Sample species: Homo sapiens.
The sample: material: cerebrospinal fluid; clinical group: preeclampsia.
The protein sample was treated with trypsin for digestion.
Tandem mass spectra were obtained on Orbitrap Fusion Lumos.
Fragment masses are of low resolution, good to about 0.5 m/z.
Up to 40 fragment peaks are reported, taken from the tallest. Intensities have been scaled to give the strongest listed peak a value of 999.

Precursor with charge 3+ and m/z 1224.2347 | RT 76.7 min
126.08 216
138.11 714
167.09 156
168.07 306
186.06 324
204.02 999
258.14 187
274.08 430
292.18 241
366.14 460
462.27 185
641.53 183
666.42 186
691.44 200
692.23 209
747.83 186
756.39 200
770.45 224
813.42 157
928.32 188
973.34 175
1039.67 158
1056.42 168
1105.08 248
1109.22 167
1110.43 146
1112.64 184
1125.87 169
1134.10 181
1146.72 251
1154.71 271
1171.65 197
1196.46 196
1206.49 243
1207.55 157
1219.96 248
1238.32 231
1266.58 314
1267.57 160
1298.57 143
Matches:
1. AWPTHVVC[+57.0215]SDSGLEVLYQSC[+57.0215]DPLQDFGFSVEK (strong, 90%)
PTMs: carbamidomethylation on C8 and carbamidomethylation on C20; Chemical formula: C163H240N40O53S2; Precursor error: +1.8 ppm; Share of listed intensity explained: 22%; Cleavages seen: 9 of 31; From protein: Lymphocyte antigen 86 (LY86, O95711); Residues: 26-57; Residues whose order the peaks leave open: A1-V6, V7-E14, V15-C20, P22-L23, G27-F28, S29-K32
Marked peaks: 462.27 = y4 | 666.42 = y6 +GF | 813.42 = y7 +F | 928.32 = y8 +D | 1056.42 = y9 +Q | 1266.58 = y11 +PL | 691.44 = y12 2+ +D | 692.23 = b6 | 770.45 = b14 2+ | 258.14 = b2 or y2-H2O | 1267.57 = y11 isotope